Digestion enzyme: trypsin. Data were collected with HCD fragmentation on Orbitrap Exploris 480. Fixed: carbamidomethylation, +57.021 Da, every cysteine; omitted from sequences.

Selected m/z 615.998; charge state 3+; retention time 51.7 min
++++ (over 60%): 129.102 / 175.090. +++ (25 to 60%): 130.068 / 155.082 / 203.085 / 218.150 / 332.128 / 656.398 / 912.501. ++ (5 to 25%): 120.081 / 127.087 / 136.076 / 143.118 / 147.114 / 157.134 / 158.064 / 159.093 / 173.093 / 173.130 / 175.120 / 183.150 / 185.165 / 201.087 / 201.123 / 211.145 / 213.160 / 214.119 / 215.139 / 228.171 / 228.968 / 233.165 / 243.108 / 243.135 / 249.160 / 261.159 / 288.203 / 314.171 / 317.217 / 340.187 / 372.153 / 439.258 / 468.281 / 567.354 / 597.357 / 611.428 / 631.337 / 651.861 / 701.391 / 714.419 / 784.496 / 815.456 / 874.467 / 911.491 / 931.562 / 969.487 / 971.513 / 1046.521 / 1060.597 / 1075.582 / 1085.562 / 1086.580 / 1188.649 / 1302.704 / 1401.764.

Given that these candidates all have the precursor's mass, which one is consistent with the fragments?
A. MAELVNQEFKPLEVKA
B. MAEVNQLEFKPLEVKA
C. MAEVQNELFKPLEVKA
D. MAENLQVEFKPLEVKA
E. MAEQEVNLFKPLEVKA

Option A.

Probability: 0.99
Identified fragments: 120.08 F immonium, 175.09 a2+, 201.12 y2-NH3+, 203.09 b2+, 218.15 y2+, 314.17 int. AEL, 317.22 y3+, 332.13 b3+, 340.19 int. PLE, 372.15 int. NQE, 439.26 int. PLEV, 468.28 int. KPLE, 567.35 int. PLEVK, 651.86 y11++, 656.40 y6+, 701.39 y12++, 784.50 y7+, 931.56 y8+, 1060.60 y9+, 1302.70 y11+, 1401.76 y12+